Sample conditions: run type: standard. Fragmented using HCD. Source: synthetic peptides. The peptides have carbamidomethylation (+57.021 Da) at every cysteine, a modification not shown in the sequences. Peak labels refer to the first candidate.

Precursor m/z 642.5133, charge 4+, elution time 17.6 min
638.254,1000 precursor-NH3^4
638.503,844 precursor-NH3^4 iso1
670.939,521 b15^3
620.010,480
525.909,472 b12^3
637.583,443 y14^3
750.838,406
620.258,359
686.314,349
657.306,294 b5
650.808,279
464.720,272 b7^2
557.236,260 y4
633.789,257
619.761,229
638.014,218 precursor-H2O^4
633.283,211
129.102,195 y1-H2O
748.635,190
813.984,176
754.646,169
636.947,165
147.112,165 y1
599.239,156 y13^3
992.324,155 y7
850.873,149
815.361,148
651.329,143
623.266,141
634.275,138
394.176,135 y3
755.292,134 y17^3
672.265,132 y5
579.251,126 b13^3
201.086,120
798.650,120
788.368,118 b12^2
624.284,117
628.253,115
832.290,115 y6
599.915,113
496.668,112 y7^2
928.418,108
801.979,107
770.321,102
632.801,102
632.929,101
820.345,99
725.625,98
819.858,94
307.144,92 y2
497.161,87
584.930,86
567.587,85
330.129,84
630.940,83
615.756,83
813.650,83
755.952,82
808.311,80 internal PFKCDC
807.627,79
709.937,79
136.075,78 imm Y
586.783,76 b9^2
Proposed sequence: FRHSEDRPFKCDCCDYSCK
Confidence: 0.99
Could also be: none close
Modified residues: only the fixed ones
Residues the ladder does not order: F1-R2, H3-E5, P8-F9, K10-D12